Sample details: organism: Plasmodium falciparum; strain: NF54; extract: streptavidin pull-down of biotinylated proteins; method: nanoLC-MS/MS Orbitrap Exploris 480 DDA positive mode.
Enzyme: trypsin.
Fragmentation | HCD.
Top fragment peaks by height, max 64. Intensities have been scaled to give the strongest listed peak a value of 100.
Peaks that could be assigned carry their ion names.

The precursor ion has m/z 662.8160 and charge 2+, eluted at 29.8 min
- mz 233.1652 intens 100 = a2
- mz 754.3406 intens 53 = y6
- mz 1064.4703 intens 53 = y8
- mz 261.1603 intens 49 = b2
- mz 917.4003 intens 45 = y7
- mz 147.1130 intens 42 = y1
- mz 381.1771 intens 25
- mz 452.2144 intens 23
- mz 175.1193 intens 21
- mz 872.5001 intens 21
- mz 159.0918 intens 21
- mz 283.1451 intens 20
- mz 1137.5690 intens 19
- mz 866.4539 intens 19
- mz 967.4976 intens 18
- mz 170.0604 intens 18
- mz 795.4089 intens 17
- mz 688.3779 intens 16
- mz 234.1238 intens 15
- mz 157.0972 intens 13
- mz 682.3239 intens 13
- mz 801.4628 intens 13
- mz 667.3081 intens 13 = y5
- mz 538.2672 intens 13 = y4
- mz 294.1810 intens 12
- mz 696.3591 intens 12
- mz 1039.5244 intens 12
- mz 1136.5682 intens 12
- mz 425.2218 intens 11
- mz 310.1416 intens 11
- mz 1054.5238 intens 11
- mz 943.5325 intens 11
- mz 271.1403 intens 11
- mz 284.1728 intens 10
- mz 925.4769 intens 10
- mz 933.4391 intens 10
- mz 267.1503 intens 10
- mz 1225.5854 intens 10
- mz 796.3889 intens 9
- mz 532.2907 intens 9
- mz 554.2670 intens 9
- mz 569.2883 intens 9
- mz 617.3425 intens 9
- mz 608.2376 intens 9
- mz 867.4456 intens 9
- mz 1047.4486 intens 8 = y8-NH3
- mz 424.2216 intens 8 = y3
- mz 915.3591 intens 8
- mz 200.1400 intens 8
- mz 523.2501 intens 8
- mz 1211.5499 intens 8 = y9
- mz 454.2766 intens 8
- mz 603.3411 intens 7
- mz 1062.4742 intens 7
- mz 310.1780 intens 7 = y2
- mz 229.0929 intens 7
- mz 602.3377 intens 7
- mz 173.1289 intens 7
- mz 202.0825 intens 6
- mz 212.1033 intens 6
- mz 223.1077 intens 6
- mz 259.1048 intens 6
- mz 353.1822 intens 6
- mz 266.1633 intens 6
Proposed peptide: LFFYSENNYK (confidence 99%)
Theoretical neutral mass: 1323.6136 Da; Mass error: +2.9 ppm; Intensity explained: 39%; Backbone bonds with an ion: 9 of 9; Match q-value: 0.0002; Precursor neutral mass: 1323.617 Da; Order taken from the database: none